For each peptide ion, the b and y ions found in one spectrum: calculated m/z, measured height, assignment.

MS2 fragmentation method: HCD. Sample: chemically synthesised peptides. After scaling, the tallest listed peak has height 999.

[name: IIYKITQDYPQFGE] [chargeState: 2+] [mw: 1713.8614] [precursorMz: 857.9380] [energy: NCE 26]
#Product m/z, int, Ion
148.060, 84, y(1)
205.082, 98, y(2)
227.175, 146, b(2)
352.150, 244, y(3)
390.239, 52, b(3)
480.209, 51, y(4)
488.279, 31, b(8)++
518.334, 62, b(4)
569.811, 35, b(9)++
577.262, 999, y(5)
618.337, 28, b(10)++
631.418, 144, b(5)
682.366, 52, b(11)++
732.465, 107, b(6)
740.325, 152, y(6)
744.854, 20, y(12)++
755.901, 85, b(12)++
784.411, 16, b(13)++
855.352, 13, y(7)
860.524, 101, b(7)
975.551, 218, b(8)
983.411, 27, y(8)
1084.458, 29, y(9)
1138.614, 699, b(9)
1235.667, 19, b(10)
1325.637, 34, y(11)
1363.726, 268, b(11)
1488.701, 86, y(12)
1510.794, 14, b(12)

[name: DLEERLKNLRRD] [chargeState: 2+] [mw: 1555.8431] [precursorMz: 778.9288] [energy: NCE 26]
#Product m/z, int, Ion
290.146, 6, y(2)
535.831, 13, y(8)++
559.331, 1, y(4)
600.352, 29, y(9)++
634.359, 3, b(10)++
664.873, 3, y(10)++
712.410, 248, b(11)++
721.415, 999, y(11)++
998.527, 2, b(8)
1267.712, 6, b(10)

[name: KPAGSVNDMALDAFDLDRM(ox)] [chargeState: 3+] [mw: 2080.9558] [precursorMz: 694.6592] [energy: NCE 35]
#Product m/z, int, Ion
166.053, 567, y(1)
226.155, 98, b(2)
297.192, 136, b(3)
322.154, 273, y(2)
327.682, 38, b(7)++
354.214, 67, b(4)
385.196, 642, b(8)++
406.684, 83, y(6)++
437.181, 292, y(3)
441.246, 124, b(5)
442.203, 46, y(7)++
450.716, 140, b(9)++
540.314, 235, b(6)
542.776, 51, b(11)++
550.265, 564, y(4)
556.258, 13, y(9)++
591.777, 16, y(10)++
600.290, 160, b(12)++
654.357, 149, b(7)
665.292, 888, y(5)
769.384, 999, b(8)
812.361, 638, y(6)
883.398, 380, y(7)
900.424, 399, b(9)
958.962, 42, b(18)++
971.461, 744, b(10)
998.425, 428, y(8)
1084.546, 64, b(11)
1111.509, 123, y(9)
1182.546, 42, y(10)
1199.573, 60, b(12)
1270.610, 30, b(13)

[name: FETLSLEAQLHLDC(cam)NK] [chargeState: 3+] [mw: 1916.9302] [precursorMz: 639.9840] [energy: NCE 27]
#Product m/z, int, Ion
147.113, 90, y(1)
261.156, 232, y(2)
277.118, 359, b(2)
378.166, 135, b(3)
421.186, 34, y(3)
549.772, 120, y(9)++
614.293, 165, y(10)++
649.297, 60, y(5)
670.835, 240, y(11)++
714.351, 999, y(12)++
770.893, 280, y(13)++
786.356, 134, y(6)
821.417, 893, y(14)++
885.938, 138, y(15)++
899.440, 79, y(7)
1027.499, 29, y(8)
1098.536, 83, y(9)
1227.579, 34, y(10)
1427.695, 30, y(12)

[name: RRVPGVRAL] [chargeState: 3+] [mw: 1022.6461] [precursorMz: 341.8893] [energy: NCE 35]
#Product m/z, int, Ion
132.102, 172, y(1)
157.108, 643, b(2)++
203.139, 59, y(2)
206.643, 46, b(3)++
255.169, 56, b(4)++
283.680, 273, b(5)++
306.695, 208, y(6)++
313.210, 116, b(2)
333.214, 184, b(6)++
359.240, 149, y(3)
411.264, 29, b(7)++
434.280, 82, y(8)++
458.309, 207, y(4)
515.330, 999, y(5)
612.383, 749, y(6)
665.421, 56, b(6)
711.451, 86, y(7)